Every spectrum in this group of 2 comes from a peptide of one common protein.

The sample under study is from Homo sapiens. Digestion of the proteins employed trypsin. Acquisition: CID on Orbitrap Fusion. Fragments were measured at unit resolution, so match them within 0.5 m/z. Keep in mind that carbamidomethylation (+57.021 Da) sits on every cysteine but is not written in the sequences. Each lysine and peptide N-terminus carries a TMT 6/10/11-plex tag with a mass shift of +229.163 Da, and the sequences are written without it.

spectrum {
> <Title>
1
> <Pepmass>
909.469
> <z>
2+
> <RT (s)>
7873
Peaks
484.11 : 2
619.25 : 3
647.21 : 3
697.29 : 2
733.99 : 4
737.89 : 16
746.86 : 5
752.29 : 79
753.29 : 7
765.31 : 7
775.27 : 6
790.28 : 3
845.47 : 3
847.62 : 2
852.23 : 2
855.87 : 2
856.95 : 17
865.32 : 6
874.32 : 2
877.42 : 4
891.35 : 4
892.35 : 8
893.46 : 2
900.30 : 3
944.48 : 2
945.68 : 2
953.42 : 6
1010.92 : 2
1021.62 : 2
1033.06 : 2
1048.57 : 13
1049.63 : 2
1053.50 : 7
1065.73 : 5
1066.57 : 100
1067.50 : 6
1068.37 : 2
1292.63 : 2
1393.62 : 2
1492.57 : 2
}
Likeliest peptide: SYTAISTIPETVGYS 99%
Matched peaks: 752.29 -> y7; 865.32 -> y8 +I; 1053.50 -> y10 +ST; 765.31 -> b5; 953.42 -> b7 +ST; 1066.57 -> b8 +I; 1292.63 -> b10 +PE; 1393.62 -> b11 +T; 1048.57 -> b8-H2O; 753.29 -> y7 isotope; 1049.63 -> b8-H2O isotope; 1067.50 -> b8 isotope

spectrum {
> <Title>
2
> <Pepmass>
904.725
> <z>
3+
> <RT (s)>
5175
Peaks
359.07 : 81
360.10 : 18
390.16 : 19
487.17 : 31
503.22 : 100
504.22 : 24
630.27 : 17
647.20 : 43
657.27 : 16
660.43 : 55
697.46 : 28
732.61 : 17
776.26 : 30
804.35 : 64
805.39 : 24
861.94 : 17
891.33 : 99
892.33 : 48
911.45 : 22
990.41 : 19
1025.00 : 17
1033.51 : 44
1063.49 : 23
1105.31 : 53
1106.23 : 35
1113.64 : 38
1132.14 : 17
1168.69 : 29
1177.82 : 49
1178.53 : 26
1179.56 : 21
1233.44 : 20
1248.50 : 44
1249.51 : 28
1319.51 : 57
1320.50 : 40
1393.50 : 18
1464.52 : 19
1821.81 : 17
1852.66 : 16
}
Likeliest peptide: CLPGFSGDGQACQDVDECQPSR 99%
Matched peaks: 359.07 -> y3 +PSR; 487.17 -> y4 +Q; 647.20 -> y5 +C; 776.26 -> y6 +E; 990.41 -> y8 +VD; 1233.44 -> y10 +QD; 1393.50 -> y11 +C; 697.46 -> y11^2; 1464.52 -> y12 +A; 732.61 -> y12^2; 390.16 -> b1 +C; 503.22 -> b2 +L; 657.27 -> b4 +PG; 1063.49 -> b8; 1248.50 -> b10 +GQ; 1319.51 -> b11 +A; 660.43 -> b11^2; 861.94 -> b14^2 +CQD; 1821.81 -> b15 +V; 1033.51 -> b17^2 +DE; 1113.64 -> b18^2 +C; 1177.82 -> b19^2 +Q; 630.27 -> y5-NH3; 1168.69 -> b19-H2O^2; 804.35 -> b5 or b13^2; 891.33 -> b6 or y7; 911.45 -> y16^2 or b15^2; 1105.31 -> y9 or y20^2; 360.10 -> y3 isotope; 504.22 -> b2 isotope; 1249.51 -> b10 isotope; 1320.50 -> b11 isotope

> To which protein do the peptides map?
Nidogen-1 (NID1, P14543).

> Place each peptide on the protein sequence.
SYTAISTIPETVGYS (469-483), CLPGFSGDGQACQDVDECQPSR (789-810).

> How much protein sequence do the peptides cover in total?
37 of its 1247 residues (3%).